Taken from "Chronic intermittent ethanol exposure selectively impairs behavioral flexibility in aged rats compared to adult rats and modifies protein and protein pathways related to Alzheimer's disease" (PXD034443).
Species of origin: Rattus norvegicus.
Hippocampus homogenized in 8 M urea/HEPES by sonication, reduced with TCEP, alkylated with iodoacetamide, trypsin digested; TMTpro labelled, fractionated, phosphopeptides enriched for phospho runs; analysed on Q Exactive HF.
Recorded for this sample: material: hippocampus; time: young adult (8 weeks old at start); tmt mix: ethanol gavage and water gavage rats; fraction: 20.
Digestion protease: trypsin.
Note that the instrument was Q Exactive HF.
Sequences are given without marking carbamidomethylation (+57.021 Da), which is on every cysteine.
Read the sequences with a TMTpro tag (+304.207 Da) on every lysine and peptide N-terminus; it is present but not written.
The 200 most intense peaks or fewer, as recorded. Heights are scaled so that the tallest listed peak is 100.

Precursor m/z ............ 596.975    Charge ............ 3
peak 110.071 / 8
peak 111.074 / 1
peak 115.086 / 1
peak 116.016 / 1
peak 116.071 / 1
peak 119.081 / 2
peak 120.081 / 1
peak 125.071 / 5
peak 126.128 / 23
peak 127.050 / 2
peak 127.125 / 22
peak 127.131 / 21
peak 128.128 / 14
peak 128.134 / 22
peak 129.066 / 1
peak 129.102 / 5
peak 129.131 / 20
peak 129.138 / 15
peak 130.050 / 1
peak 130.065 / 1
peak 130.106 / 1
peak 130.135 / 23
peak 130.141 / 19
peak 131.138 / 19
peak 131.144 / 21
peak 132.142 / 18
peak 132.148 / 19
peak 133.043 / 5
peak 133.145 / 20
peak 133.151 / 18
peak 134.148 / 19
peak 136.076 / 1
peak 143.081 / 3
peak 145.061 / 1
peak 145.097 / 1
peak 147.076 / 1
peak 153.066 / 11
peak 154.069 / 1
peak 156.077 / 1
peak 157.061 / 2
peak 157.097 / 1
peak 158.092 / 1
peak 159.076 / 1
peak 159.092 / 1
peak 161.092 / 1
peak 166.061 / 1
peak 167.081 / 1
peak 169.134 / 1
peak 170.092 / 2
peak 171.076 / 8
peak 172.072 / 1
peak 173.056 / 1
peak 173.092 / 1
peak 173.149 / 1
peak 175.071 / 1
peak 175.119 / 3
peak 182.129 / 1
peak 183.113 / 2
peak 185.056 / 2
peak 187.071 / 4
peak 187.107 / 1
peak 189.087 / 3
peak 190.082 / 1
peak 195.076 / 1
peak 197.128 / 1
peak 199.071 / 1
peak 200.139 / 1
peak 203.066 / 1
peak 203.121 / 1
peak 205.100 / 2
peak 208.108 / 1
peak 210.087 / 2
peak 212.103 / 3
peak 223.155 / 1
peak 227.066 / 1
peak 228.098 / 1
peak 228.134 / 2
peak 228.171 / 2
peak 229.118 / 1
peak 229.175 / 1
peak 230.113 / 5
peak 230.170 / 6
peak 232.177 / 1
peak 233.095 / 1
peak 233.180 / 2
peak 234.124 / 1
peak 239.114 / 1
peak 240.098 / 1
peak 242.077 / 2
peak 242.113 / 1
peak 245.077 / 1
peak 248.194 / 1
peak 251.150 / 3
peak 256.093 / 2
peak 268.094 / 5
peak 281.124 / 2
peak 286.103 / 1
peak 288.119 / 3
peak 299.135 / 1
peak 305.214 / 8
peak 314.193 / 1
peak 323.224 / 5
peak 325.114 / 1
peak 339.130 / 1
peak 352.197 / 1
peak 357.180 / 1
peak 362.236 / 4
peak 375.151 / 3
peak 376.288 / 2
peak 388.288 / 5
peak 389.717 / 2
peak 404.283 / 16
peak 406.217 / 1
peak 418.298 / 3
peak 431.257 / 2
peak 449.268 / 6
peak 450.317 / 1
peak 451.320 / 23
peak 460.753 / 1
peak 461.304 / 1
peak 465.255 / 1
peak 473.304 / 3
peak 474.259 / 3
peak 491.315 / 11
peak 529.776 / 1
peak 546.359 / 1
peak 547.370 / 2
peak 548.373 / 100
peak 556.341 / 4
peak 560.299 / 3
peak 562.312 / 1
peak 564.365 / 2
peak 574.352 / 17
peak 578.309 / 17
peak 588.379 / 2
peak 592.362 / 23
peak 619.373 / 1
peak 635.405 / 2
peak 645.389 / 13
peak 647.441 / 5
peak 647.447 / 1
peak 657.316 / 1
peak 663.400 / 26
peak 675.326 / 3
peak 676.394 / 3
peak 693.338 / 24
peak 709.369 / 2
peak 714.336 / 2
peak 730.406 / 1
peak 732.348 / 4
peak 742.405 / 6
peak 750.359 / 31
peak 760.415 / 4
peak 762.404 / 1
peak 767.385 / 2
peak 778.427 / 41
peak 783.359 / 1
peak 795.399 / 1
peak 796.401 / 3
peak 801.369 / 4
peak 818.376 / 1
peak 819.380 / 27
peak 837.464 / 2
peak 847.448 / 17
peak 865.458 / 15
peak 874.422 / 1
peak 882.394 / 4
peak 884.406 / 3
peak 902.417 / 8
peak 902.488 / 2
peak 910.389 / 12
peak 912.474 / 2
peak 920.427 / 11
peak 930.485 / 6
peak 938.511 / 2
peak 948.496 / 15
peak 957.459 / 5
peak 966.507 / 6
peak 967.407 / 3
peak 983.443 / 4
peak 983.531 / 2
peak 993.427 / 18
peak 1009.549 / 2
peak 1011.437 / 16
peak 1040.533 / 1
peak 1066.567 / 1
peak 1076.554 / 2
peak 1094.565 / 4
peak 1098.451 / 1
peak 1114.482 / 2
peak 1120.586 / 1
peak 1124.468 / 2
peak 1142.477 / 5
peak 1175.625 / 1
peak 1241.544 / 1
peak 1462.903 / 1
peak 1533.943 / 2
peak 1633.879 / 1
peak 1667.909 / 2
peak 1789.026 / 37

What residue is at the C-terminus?
K, lysine.

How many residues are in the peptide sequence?
11 residues long.

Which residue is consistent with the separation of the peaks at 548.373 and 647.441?
The gap equals 99.068 and corresponds to valine (V), which has a residue mass of 99.068.

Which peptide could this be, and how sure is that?
GSEDGCTMVPK (prob. 0.99)

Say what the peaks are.
y(2)	548.373
b(5)	750.359
b(4)	693.338
reporter ion	126.128
reporter ion	130.135
y(1)	451.320
reporter ion	127.125
reporter ion	128.134
reporter ion	127.131
reporter ion	131.144
reporter ion	129.131
reporter ion	133.145
reporter ion	131.138
reporter ion	132.148
reporter ion	130.141
reporter ion	134.148
b(7)-H2O	993.427
reporter ion	133.151
reporter ion	132.142
b(3)	578.309
b(7)	1011.437
reporter ion	129.138
reporter ion	128.128
b(6)	910.389
intact tag	305.214
b(2)	449.268
C(cam) immonium	133.043
b(8)	1142.477
y(3)	647.441
b(5)-H2O	732.348
a(6)	882.394
b(1)	362.236
a(7)	983.443
b(3)-H2O	560.299
b(4)-H2O	675.326
a(8)	1114.482
b(8)-H2O	1124.468
b(2)-H2O	431.257
b(9)	1241.544

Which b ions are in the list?
b1, b2, b3, b4, b5, b6, b7, b8 and b9.